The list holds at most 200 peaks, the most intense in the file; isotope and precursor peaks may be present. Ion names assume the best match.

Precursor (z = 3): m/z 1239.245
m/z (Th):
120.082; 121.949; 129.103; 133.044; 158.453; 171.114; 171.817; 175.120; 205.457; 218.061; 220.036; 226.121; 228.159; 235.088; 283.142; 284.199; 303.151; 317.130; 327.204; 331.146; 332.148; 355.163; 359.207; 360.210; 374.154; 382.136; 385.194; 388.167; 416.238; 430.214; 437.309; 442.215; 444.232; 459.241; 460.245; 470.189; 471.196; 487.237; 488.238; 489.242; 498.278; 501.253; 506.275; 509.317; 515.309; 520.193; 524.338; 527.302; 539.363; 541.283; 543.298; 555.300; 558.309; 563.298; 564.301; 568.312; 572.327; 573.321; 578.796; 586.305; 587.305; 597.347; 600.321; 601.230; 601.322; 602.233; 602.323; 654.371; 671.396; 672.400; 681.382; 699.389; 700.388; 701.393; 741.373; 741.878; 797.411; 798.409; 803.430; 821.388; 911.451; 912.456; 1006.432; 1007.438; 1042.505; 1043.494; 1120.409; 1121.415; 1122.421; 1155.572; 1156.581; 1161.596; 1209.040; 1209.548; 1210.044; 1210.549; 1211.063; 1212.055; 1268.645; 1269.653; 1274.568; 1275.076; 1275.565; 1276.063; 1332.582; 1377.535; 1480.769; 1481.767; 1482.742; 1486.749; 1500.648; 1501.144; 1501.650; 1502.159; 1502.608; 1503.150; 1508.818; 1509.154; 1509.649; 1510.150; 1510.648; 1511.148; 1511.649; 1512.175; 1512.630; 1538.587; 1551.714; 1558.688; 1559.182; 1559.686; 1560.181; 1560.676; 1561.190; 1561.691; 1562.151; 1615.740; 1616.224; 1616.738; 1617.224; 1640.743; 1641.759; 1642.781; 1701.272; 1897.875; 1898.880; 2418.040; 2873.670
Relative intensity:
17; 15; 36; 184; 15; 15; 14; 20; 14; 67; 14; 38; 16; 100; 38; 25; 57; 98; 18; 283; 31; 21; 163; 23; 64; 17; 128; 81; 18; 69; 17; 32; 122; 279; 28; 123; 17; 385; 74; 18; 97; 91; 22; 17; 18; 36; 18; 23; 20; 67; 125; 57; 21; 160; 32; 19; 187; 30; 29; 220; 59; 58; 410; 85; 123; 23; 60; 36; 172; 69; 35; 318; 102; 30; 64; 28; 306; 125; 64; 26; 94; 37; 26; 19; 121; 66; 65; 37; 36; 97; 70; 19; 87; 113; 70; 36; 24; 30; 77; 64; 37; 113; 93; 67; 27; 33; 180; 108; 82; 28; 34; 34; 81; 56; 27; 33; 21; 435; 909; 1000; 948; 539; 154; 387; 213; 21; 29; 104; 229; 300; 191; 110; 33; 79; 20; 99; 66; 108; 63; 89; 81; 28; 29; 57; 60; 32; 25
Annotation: 175.120 is y1 | 359.207 is y3 | 506.275 is y4 | 563.298 is y5 | 797.411 is y7 | 911.451 is y8 | 1042.505 is y9 | 1155.572 is y10 | 1268.645 is y11 | 1480.769 is y13 | 1640.743 is y14 | 1897.875 is y17 | 1209.040 is y21 2+ | 1274.568 is y22 2+ | 1509.154 is y26 2+ | 1558.688 is y27 2+ | 317.130 is b3 | 374.154 is b4 | 487.237 is b5 | 600.321 is b6 | 699.389 is b7 | 1500.648 is y26-NH3 2+ | 681.382 is b7-H2O | 129.103 is a2 | 459.241 is a5 | 572.327 is a6 | 671.396 is a7 | 284.199 is internal-GLI | 331.146 is internal-C(+57.02)GL | 355.163 is internal-PQE | 430.214 is internal-VC(+57.02)GL | 444.232 is internal-C(+57.02)GLI | 470.189 is internal-PQED | 601.230 is internal-PQEDM | 120.082 is imm(F) | 133.044 is imm(C(cam)) | 332.148 is internal-C(+57.02)GL M+1 | 360.210 is y3 M+1 | 460.245 is a5 M+1 | 471.196 is internal-PQED M+1 | 488.238 is b5 M+1 | 489.242 is b5 M+2 | 564.301 is y5 M+1 | 601.322 is b6 M+1 | 602.233 is internal-PQEDM M+1 | 602.323 is b6 M+2 | 672.400 is a7 M+1 | 700.388 is b7 M+1 | 701.393 is b7 M+2 | 798.409 is y7 M+1 | 912.456 is y8 M+1 | 1156.581 is y10 M+1 | 1209.548 is y21 2+ M+1 | 1210.044 is y21 2+ M+2 | 1210.549 is y21 2+ M+3 | 1269.653 is y11 M+1 | 1481.767 is y13 M+1 | 1501.144 is y26-NH3 2+ M+1 | 1501.650 is y26-NH3 2+ M+2 | 1502.159 is y26-NH3 2+ M+3 | 1509.649 is y26 2+ M+1 | 1510.150 is y26 2+ M+2 | 1510.648 is y26 2+ M+3 | 1559.182 is y27 2+ M+1 | 1559.686 is y27 2+ M+2 | 1560.181 is y27 2+ M+3 | 1641.759 is y14 M+1 | 1898.880 is y17 M+1
Leading candidate: GVC(+57.02)GLIVPQEDMPFC(+57.02)DSGIC(+57.02)PDIIMNPHGFPSR
ID confidence: almost certain, 99%
Not ruled out: -
Modified residues: carbamidomethylation on C3, carbamidomethylation on C15 and carbamidomethylation on C20 | Backbone bonds with an ion: 19 of 32 | Source protein: DNA-directed RNA polymerase III subunit RPC2 (POLR3B, Q9NW08) | Protein's organism: Homo sapiens | Measured neutral mass: 3714.713 Da

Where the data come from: Organism of origin: Homo sapiens. Recorded for this sample: extract: whole proteome; method: triplex SILAC (light/medium/heavy), basic reversed-phase fractionation, Q Exactive; silac mix: light DMSO, medium lenalidomide 1 uM, heavy lenalidomide 10 uM; fraction: 18. The proteins had been digested by trypsin. Fragmented by HCD.